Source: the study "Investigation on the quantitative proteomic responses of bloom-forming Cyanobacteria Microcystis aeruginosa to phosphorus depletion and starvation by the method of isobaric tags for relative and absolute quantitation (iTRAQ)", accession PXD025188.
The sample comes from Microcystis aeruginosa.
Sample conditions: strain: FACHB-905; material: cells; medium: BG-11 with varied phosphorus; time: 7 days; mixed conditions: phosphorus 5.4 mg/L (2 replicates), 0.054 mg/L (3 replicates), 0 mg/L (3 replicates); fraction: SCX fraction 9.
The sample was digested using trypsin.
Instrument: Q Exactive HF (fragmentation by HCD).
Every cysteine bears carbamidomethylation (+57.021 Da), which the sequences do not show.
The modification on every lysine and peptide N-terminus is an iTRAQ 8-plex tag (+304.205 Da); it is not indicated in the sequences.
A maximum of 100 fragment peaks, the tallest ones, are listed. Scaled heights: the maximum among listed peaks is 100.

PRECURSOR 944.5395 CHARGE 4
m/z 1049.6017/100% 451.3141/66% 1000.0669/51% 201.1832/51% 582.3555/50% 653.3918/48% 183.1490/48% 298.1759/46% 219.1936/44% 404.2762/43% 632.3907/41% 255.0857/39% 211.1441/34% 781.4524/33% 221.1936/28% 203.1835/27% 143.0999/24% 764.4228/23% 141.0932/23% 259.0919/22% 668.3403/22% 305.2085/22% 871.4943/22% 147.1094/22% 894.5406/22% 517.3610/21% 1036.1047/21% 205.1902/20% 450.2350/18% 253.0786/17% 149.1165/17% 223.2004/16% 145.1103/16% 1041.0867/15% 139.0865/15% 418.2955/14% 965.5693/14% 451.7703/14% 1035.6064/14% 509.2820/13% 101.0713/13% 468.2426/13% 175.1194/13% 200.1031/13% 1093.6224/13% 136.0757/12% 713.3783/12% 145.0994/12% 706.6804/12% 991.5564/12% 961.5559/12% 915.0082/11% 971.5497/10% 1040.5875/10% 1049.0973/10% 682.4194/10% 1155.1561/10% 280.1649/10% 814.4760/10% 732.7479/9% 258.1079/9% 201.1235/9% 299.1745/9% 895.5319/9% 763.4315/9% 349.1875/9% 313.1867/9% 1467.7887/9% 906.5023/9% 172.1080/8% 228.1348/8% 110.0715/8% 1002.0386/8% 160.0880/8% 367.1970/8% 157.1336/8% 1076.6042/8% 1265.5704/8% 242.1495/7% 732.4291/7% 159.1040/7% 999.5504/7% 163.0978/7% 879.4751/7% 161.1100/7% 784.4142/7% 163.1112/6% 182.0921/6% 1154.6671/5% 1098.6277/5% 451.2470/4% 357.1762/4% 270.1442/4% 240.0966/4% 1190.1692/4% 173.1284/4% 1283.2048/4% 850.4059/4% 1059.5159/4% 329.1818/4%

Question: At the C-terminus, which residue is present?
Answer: K, lysine.

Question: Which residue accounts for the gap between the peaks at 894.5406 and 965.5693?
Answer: Gap 71.0287: alanine (A), residue mass 71.0371.

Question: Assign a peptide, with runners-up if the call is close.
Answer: VLN[+0.9840]GLKETYNSLGVPISSTVQAIQAMK, probability 0.99

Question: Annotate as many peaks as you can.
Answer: 451.3141: y1 | 582.3555: y2 | 653.3918: y3 | 781.4524: y4 | 894.5406: y5 | 965.5693: y6 | 1093.6224: y7 | 1467.7887: y11 | 404.2762: b1 | 517.3610: b2 | 632.3907: b3 | 682.4194: b7 2+ | 814.4760: b9 2+ | 871.4943: b10 2+ | 915.0082: b11 2+ | 971.5497: b12 2+ | 1000.0669: b13 2+ | 1049.6017: b14 2+ | 1154.6671: b16 2+ | 764.4228: y4-NH3 | 1076.6042: y7-NH3 | 906.5023: b11-NH3 2+ | 991.5564: b13-NH3 2+ | 1040.5875: b14-H2O 2+ | 1041.0867: b14-NH3 2+ | 1283.2048: b19-H2O 2+ | 280.1649: internal PIS-H2O | 298.1759: internal PIS | 313.1867: internal QAI | 329.1818: internal TVQ | 101.0713: immonium Q | 136.0757: immonium Y | 305.2085: cleaved tag

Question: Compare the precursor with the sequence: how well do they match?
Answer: Theoretical m/z = 944.5415, thus error = -2.1 ppm.

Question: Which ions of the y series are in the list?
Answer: y1, y2, y3, y4, y5, y6, y7 and y11.

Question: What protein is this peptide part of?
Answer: Allophycocyanin beta subunit (apcB, B0JRU8), residues 108 to 134.